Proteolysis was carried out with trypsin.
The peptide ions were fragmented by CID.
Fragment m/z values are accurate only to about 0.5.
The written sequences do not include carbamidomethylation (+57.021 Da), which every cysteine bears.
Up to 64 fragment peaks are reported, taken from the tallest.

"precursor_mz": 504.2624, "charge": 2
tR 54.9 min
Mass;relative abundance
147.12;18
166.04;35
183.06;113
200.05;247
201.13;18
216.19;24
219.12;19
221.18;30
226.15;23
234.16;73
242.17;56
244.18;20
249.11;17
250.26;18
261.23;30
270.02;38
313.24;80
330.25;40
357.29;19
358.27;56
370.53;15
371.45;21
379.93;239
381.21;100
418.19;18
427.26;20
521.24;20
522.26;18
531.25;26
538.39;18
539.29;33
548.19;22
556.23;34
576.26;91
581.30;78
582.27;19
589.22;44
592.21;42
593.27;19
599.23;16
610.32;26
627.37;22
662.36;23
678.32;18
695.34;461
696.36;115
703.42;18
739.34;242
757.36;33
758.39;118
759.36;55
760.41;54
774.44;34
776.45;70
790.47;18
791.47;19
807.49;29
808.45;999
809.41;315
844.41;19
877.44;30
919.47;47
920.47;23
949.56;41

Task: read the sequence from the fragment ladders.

The precursor m/z of 504.2624 at charge 2+ translates to a neutral mass of 1006.510 Da.

y ions, from the C-terminus, starting at water plus a proton (19.018):
y1 147.12: +128.10 = K/Q
y2 234.16: +87.04 = S
y3 381.21: +147.05 = F
y5 581.30: +200.09 = a gap that fits A + E, or L/I + S, or T + V (order open)
y6 695.34: +114.04 = N
y7 808.45: +113.11 = L/I
From the end of the y ladder to the whole peptide (MH+): 199.07 = a gap that fits A + K/Q (order open)

b series, read from the N-terminus, starting from a proton (1.007):
b2 200.05: +199.04 = a gap that fits A + K/Q (order open)
b3 313.24: +113.19 = L/I
b4 427.26: +114.02 = N
b5 556.23: +128.97 = E
b6 627.37: +71.14 = A
b7 774.44: +147.07 = F
Beyond the last b ion, up to the whole peptide (MH+, less water): 215.07 = a gap that fits K/Q + S, or N + T (order open)

Together the steps give [199.04 Da]LNEAFS(K/Q), with each open stretch written as its mass. L stands for leucine or isoleucine, which have the same mass.

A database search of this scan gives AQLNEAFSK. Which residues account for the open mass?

199.04: AQ, 199.096 by calculation
Whole peptide: calculated 1006.508 Da, measured 1006.510.

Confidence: confident
Ions assigned: 147.12: y1 +K, 234.16: y2 +S, 381.21: y3 +F, 581.30: y5 +EA, 695.34: y6 +N, 808.45: y7 +L, 200.05: b2 +AQ, 313.24: b3 +L, 427.26: b4 +N, 556.23: b5 +E, 627.37: b6 +A, 774.44: b7 +F, 216.19: y2-H2O, 919.47: y8-NH3, 183.06: b2-NH3, 539.29: b5-NH3, 610.32: b6-NH3, 757.36: b7-NH3, 582.27: y5+i, 696.36: y6+i, 809.41: y7+i, 920.47: y8-NH3+i